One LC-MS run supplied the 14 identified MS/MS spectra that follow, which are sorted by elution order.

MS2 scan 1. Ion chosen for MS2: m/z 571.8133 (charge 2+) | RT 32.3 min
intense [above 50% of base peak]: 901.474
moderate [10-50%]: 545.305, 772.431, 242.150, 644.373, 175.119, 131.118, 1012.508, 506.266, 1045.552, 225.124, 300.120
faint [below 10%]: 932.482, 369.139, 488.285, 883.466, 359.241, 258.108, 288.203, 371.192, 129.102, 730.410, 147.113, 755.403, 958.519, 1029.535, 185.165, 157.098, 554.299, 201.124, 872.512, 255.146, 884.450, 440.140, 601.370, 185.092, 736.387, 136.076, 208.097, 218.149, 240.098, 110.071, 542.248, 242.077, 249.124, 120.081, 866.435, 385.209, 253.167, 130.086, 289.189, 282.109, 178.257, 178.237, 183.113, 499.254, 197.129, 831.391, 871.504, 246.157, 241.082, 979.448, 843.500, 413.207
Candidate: LQEQVGELAR [99%]
Molecular formula: C48H83N15O17; Precursor mass error: +2.5 ppm; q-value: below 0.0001
Peaks accounted for: y1 (175.12), y2 (246.16), y3 (359.24), y4 (488.29), y5 (545.31), y6 (644.37), y7 (772.43), y8 (901.47), y9 (1029.54), b2 (242.15), b3 (371.19), b4 (499.25), y7-NH3 (755.40), y8-H2O (883.47), y8-NH3 (884.45), y9-NH3 (1012.51), y9-H2O^2 (506.27), b2-NH3 (225.12), internal VG-CO (129.10), internal VG (157.10), internal QE-H2O (240.10), internal QE (258.11)

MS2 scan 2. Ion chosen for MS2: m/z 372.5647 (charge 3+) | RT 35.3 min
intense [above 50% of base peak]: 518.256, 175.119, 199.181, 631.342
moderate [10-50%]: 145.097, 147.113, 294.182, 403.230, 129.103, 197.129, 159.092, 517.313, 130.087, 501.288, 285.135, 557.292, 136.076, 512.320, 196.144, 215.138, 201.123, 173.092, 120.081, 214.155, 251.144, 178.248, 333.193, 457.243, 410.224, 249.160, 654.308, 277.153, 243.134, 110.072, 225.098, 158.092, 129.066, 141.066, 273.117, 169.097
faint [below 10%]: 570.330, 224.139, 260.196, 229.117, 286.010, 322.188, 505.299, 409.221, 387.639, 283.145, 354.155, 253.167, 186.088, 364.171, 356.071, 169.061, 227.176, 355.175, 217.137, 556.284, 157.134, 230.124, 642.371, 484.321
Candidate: IRLEVSGTIK [90%]
Molecular formula: C49H90N14O15; Precursor mass error: +1.1 ppm; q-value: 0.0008
Peaks accounted for: y1 (147.11), y2 (260.20), y5 (505.30), b4 (512.32), y1-H2O (129.10), y1-NH3 (130.09), y4-NH3^2 (201.12), b2-NH3 (253.17), a4 (484.32)

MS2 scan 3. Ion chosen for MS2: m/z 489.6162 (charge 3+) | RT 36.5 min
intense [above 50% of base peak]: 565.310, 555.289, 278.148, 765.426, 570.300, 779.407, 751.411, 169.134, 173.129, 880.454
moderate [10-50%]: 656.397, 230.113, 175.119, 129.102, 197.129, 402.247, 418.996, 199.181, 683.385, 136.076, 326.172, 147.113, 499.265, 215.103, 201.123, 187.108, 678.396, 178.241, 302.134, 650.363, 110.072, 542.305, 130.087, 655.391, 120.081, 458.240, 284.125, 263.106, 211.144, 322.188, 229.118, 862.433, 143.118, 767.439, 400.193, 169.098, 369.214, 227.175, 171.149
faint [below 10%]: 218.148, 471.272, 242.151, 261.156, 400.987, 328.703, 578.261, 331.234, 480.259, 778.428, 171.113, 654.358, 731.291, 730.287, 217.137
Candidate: RGGEVALQPVEIAK [99%]
Molecular formula: C64H111N19O20; Precursor mass error: +1.0 ppm; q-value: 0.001
Peaks accounted for: y1 (147.11), y2 (218.15), y3 (331.23), y6 (656.40), y6^2 (328.70), b4 (400.19), b5 (499.27), b6 (570.30), b7 (683.39), y1-H2O (129.10), y1-NH3 (130.09), y2-NH3 (201.12), y7-NH3 (767.44), a6 (542.31), a7 (655.39)
Further peaks fit a co-eluting peptide: VDPLPDAPR/2 at m/z 490.27, with y1 (175.12), b2 (215.10), y4 (458.24), y5 (555.29), y7 (765.43), y8 (880.45)

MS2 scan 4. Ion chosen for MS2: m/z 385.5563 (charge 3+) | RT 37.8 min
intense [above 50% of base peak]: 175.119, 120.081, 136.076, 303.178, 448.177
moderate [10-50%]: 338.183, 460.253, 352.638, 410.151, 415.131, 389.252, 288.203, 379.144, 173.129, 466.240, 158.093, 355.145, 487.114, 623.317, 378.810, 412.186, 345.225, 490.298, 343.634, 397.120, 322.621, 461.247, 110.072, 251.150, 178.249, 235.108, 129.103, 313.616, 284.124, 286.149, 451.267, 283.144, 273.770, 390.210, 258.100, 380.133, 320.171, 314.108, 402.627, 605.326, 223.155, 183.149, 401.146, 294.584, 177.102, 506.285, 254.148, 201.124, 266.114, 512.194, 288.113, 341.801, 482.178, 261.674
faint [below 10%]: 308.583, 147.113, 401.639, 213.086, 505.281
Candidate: SIHIVDTTLR [99%]
Molecular formula: C50H87N15O16; Precursor mass error: +1.3 ppm; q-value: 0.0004
Peaks accounted for: y1 (175.12), y2 (288.20), y3 (389.25), y4 (490.30), y5 (605.33), b2 (201.12), b3 (338.18), b4 (451.27), y1-NH3 (158.09), b3-H2O (320.17), a2 (173.13), H immonium (110.07)

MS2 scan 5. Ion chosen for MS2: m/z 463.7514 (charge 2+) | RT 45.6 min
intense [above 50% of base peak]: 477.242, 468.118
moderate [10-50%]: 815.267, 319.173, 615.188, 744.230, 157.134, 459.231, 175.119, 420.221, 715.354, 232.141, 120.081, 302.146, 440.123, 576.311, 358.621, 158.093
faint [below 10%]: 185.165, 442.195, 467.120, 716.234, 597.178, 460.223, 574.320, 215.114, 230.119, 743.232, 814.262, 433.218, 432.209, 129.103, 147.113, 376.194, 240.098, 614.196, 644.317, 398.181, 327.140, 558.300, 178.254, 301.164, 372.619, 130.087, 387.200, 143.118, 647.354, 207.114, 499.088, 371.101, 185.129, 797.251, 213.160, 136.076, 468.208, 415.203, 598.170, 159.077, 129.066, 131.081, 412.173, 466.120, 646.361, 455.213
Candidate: (-17.03)-QQIDALQK [90%]
Molecular formula: C40H67N11O14; Precursor mass error: +1.5 ppm; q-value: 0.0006
Peaks accounted for: y1 (147.11), y5 (574.32), b2 (240.10), b4 (468.21), y1-H2O (129.10), y1-NH3 (130.09)

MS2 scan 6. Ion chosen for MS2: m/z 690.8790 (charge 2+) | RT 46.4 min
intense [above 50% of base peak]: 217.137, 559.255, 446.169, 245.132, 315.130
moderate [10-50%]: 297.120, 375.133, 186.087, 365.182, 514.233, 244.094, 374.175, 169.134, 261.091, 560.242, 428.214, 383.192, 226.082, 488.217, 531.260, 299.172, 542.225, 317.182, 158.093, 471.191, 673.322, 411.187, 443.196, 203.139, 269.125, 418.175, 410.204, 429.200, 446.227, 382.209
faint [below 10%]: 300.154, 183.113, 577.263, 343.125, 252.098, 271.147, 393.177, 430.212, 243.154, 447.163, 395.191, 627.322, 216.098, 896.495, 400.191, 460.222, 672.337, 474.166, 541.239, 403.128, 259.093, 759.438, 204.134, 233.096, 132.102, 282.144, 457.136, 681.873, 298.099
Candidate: EELLHNITGVAGK [90%]
Molecular formula: C60H101N17O20; Precursor mass error: +1.9 ppm; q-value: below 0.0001
Peaks accounted for: y2 (204.13), y8 (759.44), y9 (896.50), b2 (259.09), p-H2O^2 (681.87)

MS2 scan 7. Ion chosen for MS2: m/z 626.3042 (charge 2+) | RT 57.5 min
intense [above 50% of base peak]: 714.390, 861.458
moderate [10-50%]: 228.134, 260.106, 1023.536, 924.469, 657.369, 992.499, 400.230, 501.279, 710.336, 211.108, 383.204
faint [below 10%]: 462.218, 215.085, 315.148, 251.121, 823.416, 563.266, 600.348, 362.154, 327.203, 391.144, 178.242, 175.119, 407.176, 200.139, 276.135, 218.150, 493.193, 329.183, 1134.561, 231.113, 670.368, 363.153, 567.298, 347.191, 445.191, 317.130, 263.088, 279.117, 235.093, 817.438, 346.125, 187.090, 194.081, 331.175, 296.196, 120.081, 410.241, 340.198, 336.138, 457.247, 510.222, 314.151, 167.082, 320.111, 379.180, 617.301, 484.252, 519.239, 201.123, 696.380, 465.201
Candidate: AGMMFGGVTPGAR [99%]
Molecular formula: C53H86N16O15S2; Precursor mass error: +3.1 ppm; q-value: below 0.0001
Peaks accounted for: y1 (175.12), y4 (400.23), y5 (501.28), y6 (600.35), y7 (657.37), y8 (714.39), y9 (861.46), y10 (992.50), b3 (260.11), b4 (391.14), y4-NH3 (383.20), y5-NH3 (484.25), y8-H2O (696.38), a4 (363.15), p-H2O^2 (617.30), internal VT (201.12), internal MM-CO (235.09), internal MF-CO (251.12), internal MM (263.09), internal MF (279.12), internal GMM (320.11), internal MFG (336.14), F immonium (120.08)
Further peaks fit a co-eluting peptide: VQVTIFTDEAK/2 at m/z 625.84, with y2 (218.15), b2 (228.13), b3 (327.20), y3 (347.19), y4 (462.22), y5 (563.27), y6 (710.34), y7 (823.42), y8 (924.47), y9 (1023.54)

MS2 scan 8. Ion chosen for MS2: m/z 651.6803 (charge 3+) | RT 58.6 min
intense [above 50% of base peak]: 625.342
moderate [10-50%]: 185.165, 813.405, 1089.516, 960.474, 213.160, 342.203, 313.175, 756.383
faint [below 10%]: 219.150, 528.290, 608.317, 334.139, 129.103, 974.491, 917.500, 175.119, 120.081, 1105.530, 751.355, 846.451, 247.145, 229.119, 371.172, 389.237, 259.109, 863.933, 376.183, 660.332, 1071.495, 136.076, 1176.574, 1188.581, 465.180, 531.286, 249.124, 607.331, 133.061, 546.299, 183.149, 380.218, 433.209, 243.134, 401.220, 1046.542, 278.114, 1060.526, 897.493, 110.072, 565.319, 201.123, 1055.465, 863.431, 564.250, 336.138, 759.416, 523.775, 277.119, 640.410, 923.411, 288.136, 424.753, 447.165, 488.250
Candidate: KVVEIAHAMGASVEGELGR [90%]
Molecular formula: C83H141N25O27S; Precursor mass error: +2.1 ppm; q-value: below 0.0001
Peaks accounted for: y1 (175.12), y5 (531.29), y6 (660.33), y10 (974.49), y11 (1105.53), y12 (1176.57), y17^2 (863.43), b6 (640.41), b7^2 (389.24), b8^2 (424.75), H immonium (110.07), y17^2+i (863.93)
Further peaks fit a co-eluting peptide: IVEFGMPPAGQR/2 at m/z 651.33, with b2 (213.16), b3 (342.20), y5 (528.29), y6 (625.34), y7 (756.38), y8 (813.41), y9 (960.47), y10 (1089.52), y11 (1188.58)

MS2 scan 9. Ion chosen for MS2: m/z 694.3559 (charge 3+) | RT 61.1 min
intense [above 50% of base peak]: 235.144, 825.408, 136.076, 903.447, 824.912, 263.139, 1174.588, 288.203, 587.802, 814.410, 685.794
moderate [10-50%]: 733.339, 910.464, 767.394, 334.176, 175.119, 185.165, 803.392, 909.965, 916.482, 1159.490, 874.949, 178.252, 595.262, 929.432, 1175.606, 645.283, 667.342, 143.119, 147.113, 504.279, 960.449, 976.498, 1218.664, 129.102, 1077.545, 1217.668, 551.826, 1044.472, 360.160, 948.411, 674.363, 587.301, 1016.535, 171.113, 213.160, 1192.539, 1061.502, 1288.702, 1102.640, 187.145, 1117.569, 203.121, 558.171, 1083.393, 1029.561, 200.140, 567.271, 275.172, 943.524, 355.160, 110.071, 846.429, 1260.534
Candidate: YVAVDGGMADNIRPALYGAK [90%]
Molecular formula: C92H145N25O28S; Precursor mass error: +2.3 ppm; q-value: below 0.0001
Peaks accounted for: y1 (147.11), y3 (275.17), y10 (1102.64), y10^2 (551.83), y11 (1217.67), y12 (1288.70), y15^2 (767.39), y16^2 (824.91), y18^2 (909.97), b2 (263.14), b3 (334.18), y1-H2O (129.10), y2-H2O (200.14), a2 (235.14), Y immonium (136.08), y16^2+i (825.41), y18^2+i (910.46), y11+i (1218.66)
Further peaks fit a co-eluting peptide: QTDDDFYTDLR/2 at m/z 694.80, with y1 (175.12), y2 (288.20), y4 (504.28), y5 (667.34), y6 (814.41), y7 (929.43), y8 (1044.47), y9 (1159.49), y10 (1260.53)

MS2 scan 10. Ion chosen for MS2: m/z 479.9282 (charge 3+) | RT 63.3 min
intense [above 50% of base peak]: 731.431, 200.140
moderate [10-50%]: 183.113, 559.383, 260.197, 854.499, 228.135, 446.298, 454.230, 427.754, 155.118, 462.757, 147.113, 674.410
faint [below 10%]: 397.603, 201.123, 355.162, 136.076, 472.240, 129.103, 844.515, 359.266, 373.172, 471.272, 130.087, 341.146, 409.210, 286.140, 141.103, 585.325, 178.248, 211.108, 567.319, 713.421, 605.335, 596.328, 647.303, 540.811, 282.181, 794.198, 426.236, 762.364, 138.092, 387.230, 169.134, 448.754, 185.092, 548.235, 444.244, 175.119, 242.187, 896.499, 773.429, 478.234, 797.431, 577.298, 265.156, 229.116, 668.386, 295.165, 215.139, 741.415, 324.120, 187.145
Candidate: DLEAIVEHEVKR [90%]
Molecular formula: C62H104N18O21; Precursor mass error: +0.3 ppm; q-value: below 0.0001
Peaks accounted for: y1 (175.12), y5 (668.39), y6 (797.43), y7 (896.50), y7^2 (448.75), y9^2 (540.81), y10^2 (605.34), b2 (229.12), b8^2 (454.23), y10-H2O^2 (596.33), b2-H2O (211.11), a2 (201.12)

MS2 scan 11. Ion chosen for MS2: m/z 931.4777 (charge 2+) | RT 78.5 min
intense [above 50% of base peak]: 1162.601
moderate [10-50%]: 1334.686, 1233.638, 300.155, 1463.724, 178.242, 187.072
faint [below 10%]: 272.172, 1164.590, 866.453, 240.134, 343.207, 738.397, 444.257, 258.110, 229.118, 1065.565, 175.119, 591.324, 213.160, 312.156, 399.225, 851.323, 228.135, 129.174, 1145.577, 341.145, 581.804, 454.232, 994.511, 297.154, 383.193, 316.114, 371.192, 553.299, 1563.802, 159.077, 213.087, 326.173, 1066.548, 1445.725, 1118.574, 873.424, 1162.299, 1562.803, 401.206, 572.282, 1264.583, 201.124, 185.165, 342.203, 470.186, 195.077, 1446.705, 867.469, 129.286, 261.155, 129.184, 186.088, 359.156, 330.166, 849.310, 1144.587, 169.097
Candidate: GEIVETAPAQQFFTAPR [99%]
Molecular formula: C84H128N22O26; Precursor mass error: +2.1 ppm; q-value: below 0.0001
Peaks accounted for: y1 (175.12), y2 (272.17), y3 (343.21), y4 (444.26), y5 (591.32), y6 (738.40), y7 (866.45), y8 (994.51), y10 (1162.60), y10^2 (581.80), y11 (1233.64), y12 (1334.69), y13 (1463.72), y14 (1562.80), b2 (187.07), b3 (300.16), b4 (399.23), y10-H2O (1144.59), y10-NH3 (1145.58), y13-H2O (1445.73), y13-NH3 (1446.71), a2 (159.08), internal AP (169.10), internal IV-CO (185.17), internal VE-CO (201.12), internal IV (213.16), internal VE (229.12), internal APA (240.13), internal PAQ (297.15), internal VET-H2O (312.16), internal VET (330.17), internal EIV (342.20), internal VETA (401.21), internal PAQQF (572.28), y14+i (1563.80)

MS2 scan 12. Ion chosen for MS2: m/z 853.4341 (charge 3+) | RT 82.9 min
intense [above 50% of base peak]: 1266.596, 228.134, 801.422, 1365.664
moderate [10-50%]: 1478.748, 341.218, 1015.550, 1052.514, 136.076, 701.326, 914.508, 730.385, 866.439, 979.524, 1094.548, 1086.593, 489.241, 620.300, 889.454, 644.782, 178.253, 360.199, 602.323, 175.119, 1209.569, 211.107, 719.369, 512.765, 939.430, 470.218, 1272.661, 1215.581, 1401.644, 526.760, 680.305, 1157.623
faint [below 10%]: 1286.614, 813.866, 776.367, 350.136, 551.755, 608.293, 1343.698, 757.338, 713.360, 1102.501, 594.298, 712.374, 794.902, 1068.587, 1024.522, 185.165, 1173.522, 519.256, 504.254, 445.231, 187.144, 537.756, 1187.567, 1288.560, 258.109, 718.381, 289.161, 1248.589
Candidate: IPIAHGEGNYYADAATLAQLEANR [90%]
Molecular formula: C112H172N32O37; Precursor mass error: +9.5 ppm; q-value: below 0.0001
Peaks accounted for: y1 (175.12), y2 (289.16), y3 (360.20), y4 (489.24), y5 (602.32), y6 (730.39), y7 (801.42), y8 (914.51), y9 (1015.55), y10 (1086.59), y11 (1157.62), y12 (1272.66), y13 (1343.70), b7 (718.38), b9 (889.45), b9^2 (445.23), b10 (1052.51), b10^2 (526.76), b11 (1215.58), b11^2 (608.29), b12 (1286.61), b13 (1401.64), b13^2 (701.33), y6-H2O (712.37), y6-NH3 (713.36), y10-H2O (1068.59), a10 (1024.52), internal ADA (258.11), internal YAD (350.14), Y immonium (136.08)
Further peaks fit a co-eluting peptide: VQLVGDDLFVTNTER/2 at m/z 853.44, with b2 (228.13), b3 (341.22), y4 (519.26), y5 (620.30), y6 (719.37), y7 (866.44), y8 (979.52), y9 (1094.55), y10 (1209.57), y11 (1266.60), y12 (1365.66), y13 (1478.75)

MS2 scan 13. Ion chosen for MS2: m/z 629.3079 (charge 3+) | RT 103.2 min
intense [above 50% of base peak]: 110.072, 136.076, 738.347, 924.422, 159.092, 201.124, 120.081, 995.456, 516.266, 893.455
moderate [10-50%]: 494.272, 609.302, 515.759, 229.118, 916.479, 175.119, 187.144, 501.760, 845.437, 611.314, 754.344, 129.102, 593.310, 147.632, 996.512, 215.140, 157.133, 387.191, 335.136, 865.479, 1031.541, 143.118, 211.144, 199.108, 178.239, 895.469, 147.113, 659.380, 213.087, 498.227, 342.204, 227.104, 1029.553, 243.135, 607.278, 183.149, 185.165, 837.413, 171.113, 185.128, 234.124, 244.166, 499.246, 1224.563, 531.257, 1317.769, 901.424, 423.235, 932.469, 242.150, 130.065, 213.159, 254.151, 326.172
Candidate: NGYITLTQAWEDYGVR [99%]
Molecular formula: C85H124N22O27; Precursor mass error: +0.7 ppm; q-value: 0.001
Peaks accounted for: y1 (175.12), y4 (494.27), y5 (609.30), y6 (738.35), y7 (924.42), y8 (995.46), y8^2 (498.23), y10 (1224.56), b3 (335.14), b5-H2O (531.26), Y immonium (136.08), W immonium (159.09)

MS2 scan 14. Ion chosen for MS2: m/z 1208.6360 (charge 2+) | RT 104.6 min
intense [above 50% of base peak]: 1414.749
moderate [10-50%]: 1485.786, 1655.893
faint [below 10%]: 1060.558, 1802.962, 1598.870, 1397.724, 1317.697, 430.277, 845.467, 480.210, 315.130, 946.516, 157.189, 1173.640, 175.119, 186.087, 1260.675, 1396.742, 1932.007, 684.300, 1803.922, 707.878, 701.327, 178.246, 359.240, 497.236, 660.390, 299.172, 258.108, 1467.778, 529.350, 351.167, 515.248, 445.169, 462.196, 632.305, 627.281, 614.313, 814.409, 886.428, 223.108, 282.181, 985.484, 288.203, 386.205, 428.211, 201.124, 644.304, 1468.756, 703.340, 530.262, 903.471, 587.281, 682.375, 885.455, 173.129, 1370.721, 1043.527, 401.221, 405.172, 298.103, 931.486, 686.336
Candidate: VSIGQEFGLAPGSINTGQMVAALR [99%]
Molecular formula: C105H174N30O33S; Precursor mass error: -0.2 ppm; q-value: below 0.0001
Peaks accounted for: y1 (175.12), y2 (288.20), y3 (359.24), y4 (430.28), y5 (529.35), y6 (660.39), y8 (845.47), y9 (946.52), y10 (1060.56), y11 (1173.64), y12 (1260.68), y13 (1317.70), y14 (1414.75), y14^2 (707.88), y15 (1485.79), y16 (1598.87), y17 (1655.89), y18 (1802.96), y19 (1932.01), b6 (614.31), b9 (931.49), y10-NH3 (1043.53), y14-H2O (1396.74), y14-NH3 (1397.72), y15-H2O (1467.78), y15-NH3 (1468.76), b3-H2O (282.18), internal SI-CO (173.13), internal GQ (186.09), internal SI (201.12), internal QE (258.11), internal IGQ (299.17), internal GQE (315.13), internal SIGQ (386.21), internal GQEF (462.20)

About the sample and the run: The sample is from Moorella thermoacetica ATCC 39073. Conditions of this sample: strain: ATCC 39073. The peptides come from proteins digested with trypsin. For these measurements the instrument was Orbitrap Fusion Lumos and fragmentation was done by HCD.